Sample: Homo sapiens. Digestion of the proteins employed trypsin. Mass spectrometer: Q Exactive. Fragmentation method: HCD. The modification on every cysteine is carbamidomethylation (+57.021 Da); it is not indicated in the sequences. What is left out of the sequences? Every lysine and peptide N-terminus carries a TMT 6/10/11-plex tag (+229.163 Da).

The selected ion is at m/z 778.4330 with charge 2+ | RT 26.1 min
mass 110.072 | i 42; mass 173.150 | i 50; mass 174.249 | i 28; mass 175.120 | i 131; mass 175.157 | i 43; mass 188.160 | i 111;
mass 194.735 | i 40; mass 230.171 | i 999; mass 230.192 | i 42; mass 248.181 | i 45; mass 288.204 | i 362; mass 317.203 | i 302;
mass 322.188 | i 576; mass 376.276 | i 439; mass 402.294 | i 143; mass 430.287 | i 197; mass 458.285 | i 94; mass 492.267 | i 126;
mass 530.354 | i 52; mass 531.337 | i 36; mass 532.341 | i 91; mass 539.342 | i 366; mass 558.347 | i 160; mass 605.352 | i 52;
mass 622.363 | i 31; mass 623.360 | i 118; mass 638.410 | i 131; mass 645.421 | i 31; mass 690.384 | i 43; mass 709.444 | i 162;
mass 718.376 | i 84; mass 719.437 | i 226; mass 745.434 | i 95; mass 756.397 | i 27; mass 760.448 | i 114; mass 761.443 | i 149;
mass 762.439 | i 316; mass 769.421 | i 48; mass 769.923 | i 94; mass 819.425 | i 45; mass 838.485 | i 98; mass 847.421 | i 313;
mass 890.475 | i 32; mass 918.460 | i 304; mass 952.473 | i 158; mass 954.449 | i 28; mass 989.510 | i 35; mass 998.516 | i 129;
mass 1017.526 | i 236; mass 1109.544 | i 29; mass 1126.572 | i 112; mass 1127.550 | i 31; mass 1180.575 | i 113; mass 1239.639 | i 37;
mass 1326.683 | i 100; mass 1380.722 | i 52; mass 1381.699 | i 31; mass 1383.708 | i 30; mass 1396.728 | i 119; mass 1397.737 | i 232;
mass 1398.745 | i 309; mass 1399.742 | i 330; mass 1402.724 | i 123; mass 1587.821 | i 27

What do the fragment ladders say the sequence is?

Precursor m/z = 778.4330, charge = 2+, neutral mass = 1554.851 Da.

From a start of water plus a proton (19.018), the y ions read from the C-terminal end:
y1 376.276: +357.258 = K(+229.16)
y2 539.342: +163.066 = Y
y3 638.410: +99.068 = V
y4 709.444: +71.034 = A
y5 838.485: +129.041 = E
y6 998.516: +160.031 = C(+57.02)
y7 1126.572: +128.056 = Q
From the last y ion to the whole peptide (MH+): 429.29 = maybe L/I + S, or T + V, after taking off the terminal +229.16; order not shown

Start at 1.007 (a proton) and follow the b series from the N-terminus:
b1 317.203: +316.196 = S with the terminal +229.16
b2 430.287: +113.084 = L/I
b3 558.347: +128.060 = Q
b4 718.376: +160.029 = C(+57.02)
b5 847.421: +129.045 = E
b6 918.460: +71.039 = A
b7 1017.526: +99.066 = V
b8 1180.575: +163.049 = Y
From the final b ion to the whole peptide (MH+ minus water): 357.27 = K(+229.16)

Record: peptide SLQCEAVYK, matched; mass 1554.848 Da, calculated. The ladders do not distinguish L from I.

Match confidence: 0.99
Explained peaks: whole tag = 230.171; b1 = 317.203; y1 = 376.276; a2 = 402.294; b2 = 430.287; a3 = 530.354; y2 = 539.342; b3 = 558.347; y3 = 638.410; a4 = 690.384; y4 = 709.444; b4 = 718.376; parent-H2O(2+) = 769.421; parent-NH3(2+) = 769.923; a5 = 819.425; y5 = 838.485; b5 = 847.421; b6 = 918.460; y6 = 998.516; b7 = 1017.526; y7-NH3 = 1109.544; y7 = 1126.572; b8 = 1180.575